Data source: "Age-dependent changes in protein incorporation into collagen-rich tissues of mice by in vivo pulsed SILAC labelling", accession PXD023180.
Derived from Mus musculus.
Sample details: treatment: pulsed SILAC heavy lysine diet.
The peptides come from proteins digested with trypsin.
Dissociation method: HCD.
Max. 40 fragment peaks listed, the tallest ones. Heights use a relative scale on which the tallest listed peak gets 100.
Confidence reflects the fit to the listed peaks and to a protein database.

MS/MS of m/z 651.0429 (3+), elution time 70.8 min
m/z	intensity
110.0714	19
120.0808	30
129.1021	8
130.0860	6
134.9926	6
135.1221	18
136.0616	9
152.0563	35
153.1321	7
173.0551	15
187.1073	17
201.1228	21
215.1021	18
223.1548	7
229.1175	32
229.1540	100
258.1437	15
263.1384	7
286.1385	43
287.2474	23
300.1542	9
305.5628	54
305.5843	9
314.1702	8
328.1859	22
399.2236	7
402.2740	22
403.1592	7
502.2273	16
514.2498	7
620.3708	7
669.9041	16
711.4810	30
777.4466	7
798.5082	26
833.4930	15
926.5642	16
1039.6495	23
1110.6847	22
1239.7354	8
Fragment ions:
ion	m/z
y1-H2O	135.1221
y1	153.1321
b2	173.0551
a3	258.1437
b3	286.1385
y2	287.2474
int VEA	300.1542
int DVV	314.1702
int LDV	328.1859
b4	399.2236
y3	402.2740
b5	514.2498
y11²⁺	620.3708
y12²⁺	669.9041
y6	711.4810
y7	798.5082
y15²⁺	833.4930
y8	926.5642
y9	1039.6495
y10	1110.6847
y11	1239.7354
Ranking:
#1 DGLLDVVEALQSPLVDK[Label:13C(6)]K[Label:13C(6)] (firm)
Monoisotopic mass: 1950.1076 Da | Error: -0.4 ppm | Protein: Acyl-coenzyme A thioesterase 2, mitochondrial (Acot2, Q9QYR9) | Species: Mus musculus | Observed mass: 1950.107 Da | Order not shown by the fragments: D1-G2, P13-V15